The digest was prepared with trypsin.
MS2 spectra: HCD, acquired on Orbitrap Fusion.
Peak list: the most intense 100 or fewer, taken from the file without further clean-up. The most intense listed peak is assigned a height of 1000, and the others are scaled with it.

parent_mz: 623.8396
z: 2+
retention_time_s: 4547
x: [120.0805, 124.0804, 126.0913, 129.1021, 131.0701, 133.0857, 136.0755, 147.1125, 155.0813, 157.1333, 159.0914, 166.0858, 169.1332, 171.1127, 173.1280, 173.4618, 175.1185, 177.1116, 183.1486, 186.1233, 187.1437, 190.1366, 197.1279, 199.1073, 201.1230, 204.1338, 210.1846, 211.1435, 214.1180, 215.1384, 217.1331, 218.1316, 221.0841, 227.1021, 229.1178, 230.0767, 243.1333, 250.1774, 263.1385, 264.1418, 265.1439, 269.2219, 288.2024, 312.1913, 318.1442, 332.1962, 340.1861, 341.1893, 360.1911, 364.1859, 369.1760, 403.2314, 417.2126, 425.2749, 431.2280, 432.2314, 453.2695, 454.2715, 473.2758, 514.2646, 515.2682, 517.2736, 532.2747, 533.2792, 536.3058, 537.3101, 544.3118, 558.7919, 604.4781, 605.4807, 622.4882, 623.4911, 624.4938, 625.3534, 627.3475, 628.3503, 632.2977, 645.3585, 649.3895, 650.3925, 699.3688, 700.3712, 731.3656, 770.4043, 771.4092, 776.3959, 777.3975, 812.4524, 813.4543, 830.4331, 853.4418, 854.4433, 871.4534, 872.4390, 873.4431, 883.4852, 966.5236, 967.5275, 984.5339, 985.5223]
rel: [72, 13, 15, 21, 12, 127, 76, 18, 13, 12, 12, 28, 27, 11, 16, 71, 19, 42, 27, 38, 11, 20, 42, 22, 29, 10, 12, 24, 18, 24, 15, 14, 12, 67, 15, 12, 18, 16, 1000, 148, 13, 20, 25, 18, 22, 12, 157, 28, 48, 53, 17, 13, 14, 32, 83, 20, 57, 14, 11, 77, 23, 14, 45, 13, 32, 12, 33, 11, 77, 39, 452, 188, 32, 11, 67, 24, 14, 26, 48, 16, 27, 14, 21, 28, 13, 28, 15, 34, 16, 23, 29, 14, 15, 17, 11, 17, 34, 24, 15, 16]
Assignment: IPEIPVYATPF, 99%
Mods: none; Formula: C62H91N11O16; Calculated monoisotopic mass: 1245.6645 Da; Precursor mass error: +0.1 ppm; Bonds covered: 8 of 10; Precursor neutral mass: 1245.665 Da; Cleavage: one end was not made by the enzyme
Identified fragments: y2 = 263.1385 | b3 = 340.1861 | y2 M+1 = 264.1418 | PVYA internal = 431.2280 | Imm-Y = 136.0755 | Imm-F = 120.0805 | PE internal = 227.1021 | b4 = 453.2695 | y3 = 364.1859 | b6 = 649.3895 | PVY internal = 360.1911 | PVYAT internal = 532.2747 | PV internal = 197.1279 | b7 = 812.4524 | b9-18 = 966.5236 | PEIPV internal = 536.3058 | a4 = 425.2749 | y7-18 = 776.3959 | y1 = 166.0858 | b3 M+1 = 341.1893 | PEIPVY internal = 699.3688 | PV-28 internal = 169.1332 | a2 = 183.1486 | b2 = 211.1435 | b9-18 M+1 = 967.5275 | EI-28 internal = 215.1384 | TP internal = 199.1073 | PVYA internal M+1 = 432.2314 | EI internal = 243.1333 | a3 = 312.1913 | b8 = 883.4852 | b7 M+1 = 813.4543 | b6 M+1 = 650.3925 | y7-18 M+1 = 777.3975 | b9 = 984.5339 | b4 M+1 = 454.2715 | PEIPVY internal M+1 = 700.3712 | y4-18 = 417.2126 | y2 M+2 = 265.1439 | PVYAT internal M+1 = 533.2792 | PEIPV internal M+1 = 537.3101 | IPVY internal = 473.2758 | TP-28 internal = 171.1127